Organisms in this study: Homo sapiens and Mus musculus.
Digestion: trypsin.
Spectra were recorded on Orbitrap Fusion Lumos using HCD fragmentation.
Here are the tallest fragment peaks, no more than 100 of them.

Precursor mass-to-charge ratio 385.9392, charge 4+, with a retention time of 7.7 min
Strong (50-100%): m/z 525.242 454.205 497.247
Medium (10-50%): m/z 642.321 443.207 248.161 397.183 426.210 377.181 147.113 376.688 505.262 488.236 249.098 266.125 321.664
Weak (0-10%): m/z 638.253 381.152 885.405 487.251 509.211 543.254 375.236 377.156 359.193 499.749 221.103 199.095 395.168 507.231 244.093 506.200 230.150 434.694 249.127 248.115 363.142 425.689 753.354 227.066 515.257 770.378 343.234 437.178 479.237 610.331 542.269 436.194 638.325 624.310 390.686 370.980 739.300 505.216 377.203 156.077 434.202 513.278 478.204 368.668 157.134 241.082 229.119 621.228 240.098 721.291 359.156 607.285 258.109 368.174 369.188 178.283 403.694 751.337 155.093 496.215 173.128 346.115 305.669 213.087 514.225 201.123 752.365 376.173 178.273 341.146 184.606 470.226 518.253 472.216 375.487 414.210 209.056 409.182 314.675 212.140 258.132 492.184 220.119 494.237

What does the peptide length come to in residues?
A total of 13 residues.

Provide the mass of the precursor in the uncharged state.
The calculation (m/z − 1.00728) × 4 returns 1539.728 Da.

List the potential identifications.
EERGAIDQHQETK (confident, 99%)

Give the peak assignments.
147.113 y1, 248.161 y2, 377.203 y3, 505.262 y4, 642.321 y5, 321.664 y5^2, 770.378 y6, 885.405 y7, 443.207 y7^2, 499.749 y8^2, 472.216 b4, 543.254 b5, 230.150 y2-H2O, 359.193 y3-H2O, 487.251 y4-H2O, 488.236 y4-NH3, 624.310 y5-H2O, 752.365 y6-H2O, 376.688 y6-H2O^2, 434.202 y7-H2O^2, 434.694 y7-NH3^2, 241.082 b2-H2O, 397.183 b3-H2O, 199.095 b3-H2O^2, 454.205 b4-H2O, 525.242 b5-H2O, 638.325 b6-H2O, 753.354 b7-H2O, 377.181 b7-H2O^2, 515.257 a5, 201.123 int. ID-CO, 229.119 int. ID, 240.098 int. QE-H2O, 244.093 int. DQ, 258.109 int. QE, 266.125 int. QH, 341.146 int. QET-H2O, 359.156 int. QET, 377.156 int. HQE-H2O, 381.152 int. DQH, 395.168 int. HQE, 414.210 int. ERGA, 494.237 int. IDQH, 496.215 int. HQET, 509.211 int. DQHQ

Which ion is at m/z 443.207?
At m/z 443.207 the ion is y7^2, which denotes the last 7 residues (DQHQETK), charge 2+.

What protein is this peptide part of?
Folliculin-interacting protein 1 (FNIP1, Q8TF40, Homo sapiens), residues 786 to 798.